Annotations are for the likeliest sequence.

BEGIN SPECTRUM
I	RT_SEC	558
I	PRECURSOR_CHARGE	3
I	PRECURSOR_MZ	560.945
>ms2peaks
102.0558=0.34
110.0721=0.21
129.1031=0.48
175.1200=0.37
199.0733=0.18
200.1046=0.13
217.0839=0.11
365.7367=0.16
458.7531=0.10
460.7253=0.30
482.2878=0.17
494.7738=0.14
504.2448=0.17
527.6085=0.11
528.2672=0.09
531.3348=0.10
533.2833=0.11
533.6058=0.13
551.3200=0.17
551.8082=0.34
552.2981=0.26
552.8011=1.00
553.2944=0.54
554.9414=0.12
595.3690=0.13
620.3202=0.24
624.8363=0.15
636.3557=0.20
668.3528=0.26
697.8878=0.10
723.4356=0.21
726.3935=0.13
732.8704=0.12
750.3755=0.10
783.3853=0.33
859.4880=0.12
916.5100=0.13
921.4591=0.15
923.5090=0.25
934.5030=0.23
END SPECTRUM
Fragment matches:
175.1200 → y_1
531.3348 → y_4
365.7367 → y_6²⁺
859.4880 → y_7
494.7738 → y_8²⁺
551.3200 → y_9²⁺
624.8363 → y_10²⁺
668.3528 → y_11²⁺
732.8704 → y_12²⁺
217.0839 → b_2
636.3557 → y_11-CH4SO²⁺
199.0733 → b_2-H2O
102.0558 → a_1
554.9414 → parent-H2O³⁺
Ranked matches:
#1 ESESM[+15.9949]LEEAKEKVR (secure)
Molecular formula: C68H117N19O28S | Theoretical neutral mass: 1679.8036 Da | Species: Acididesulfobacillus acetoxydans | Observed mass: 1679.813 Da | Order taken from the database: E1-S2, A9-K10, E11-V13

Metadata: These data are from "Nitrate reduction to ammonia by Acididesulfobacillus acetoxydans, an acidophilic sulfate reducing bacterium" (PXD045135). Organism(s): Acididesulfobacillus acetoxydans. Experimental condition: strain: DSM 29876; material: cells; medium: anoxic basal medium with glycerol and yeast extract; time: mid-exponential phase; treatment: nitrate as electron acceptor (20 mM nitrate). Digestion: trypsin. Data were collected with HCD fragmentation on Orbitrap Exploris 480.